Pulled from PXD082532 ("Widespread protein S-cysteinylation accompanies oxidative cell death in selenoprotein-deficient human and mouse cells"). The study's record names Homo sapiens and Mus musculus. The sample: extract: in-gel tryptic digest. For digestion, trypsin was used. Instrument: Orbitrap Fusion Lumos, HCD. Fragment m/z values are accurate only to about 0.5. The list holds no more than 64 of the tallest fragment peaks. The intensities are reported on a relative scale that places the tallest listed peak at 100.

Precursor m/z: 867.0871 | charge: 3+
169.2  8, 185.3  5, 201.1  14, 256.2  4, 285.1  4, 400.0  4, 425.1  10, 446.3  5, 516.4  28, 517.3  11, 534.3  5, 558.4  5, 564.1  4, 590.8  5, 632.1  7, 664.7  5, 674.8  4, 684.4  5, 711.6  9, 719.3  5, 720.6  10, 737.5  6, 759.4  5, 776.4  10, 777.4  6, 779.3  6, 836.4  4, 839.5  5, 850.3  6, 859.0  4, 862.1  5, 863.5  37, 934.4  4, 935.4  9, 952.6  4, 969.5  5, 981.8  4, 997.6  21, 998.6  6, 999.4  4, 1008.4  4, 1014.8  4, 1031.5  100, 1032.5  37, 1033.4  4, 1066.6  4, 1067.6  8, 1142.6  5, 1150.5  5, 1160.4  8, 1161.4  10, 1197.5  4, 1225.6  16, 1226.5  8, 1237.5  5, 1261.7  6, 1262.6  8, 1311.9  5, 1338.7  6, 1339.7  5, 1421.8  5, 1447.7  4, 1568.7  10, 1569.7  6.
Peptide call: LASGEHIAAFC(+125.05)LTEPASGSDAASIR, 0.99
Modifications: N-ethylmaleimide on C11 | Chemical formula: C111H175N31O39S | Theoretical neutral mass: 2598.2384 Da | Bond coverage: 13 of 24 | Species: Homo sapiens | Precursor neutral mass: 2598.239 Da | Order taken from the database: L1-A2, S3-A8, S19-A21, A22-R25
Fragment annotation: 446.3 -> y4+ | 719.3 -> y7+ | 776.4 -> y8+ | 863.5 -> y9+ | 934.4 -> y10+ | 1031.5 -> y11+ | 516.4 -> y11++ | 1160.4 -> y12+ | 1261.7 -> y13+ | 185.3 -> b2+ | 779.3 -> b8+ | 850.3 -> b9+ | 997.6 -> b10+ | 1225.6 -> b11+ | 1338.7 -> b12+ | 720.6 -> b13++ | 1568.7 -> b14+ | 759.4 -> y8-NH3+ | 1421.8 -> b13-H2O+ | 711.6 -> b13-H2O++ | 777.4 -> y8+ M+1 | 998.6 -> b10+ M+1 | 1032.5 -> y11+ M+1 | 1226.5 -> b11+ M+1 | 1339.7 -> b12+ M+1 | 1569.7 -> b14+ M+1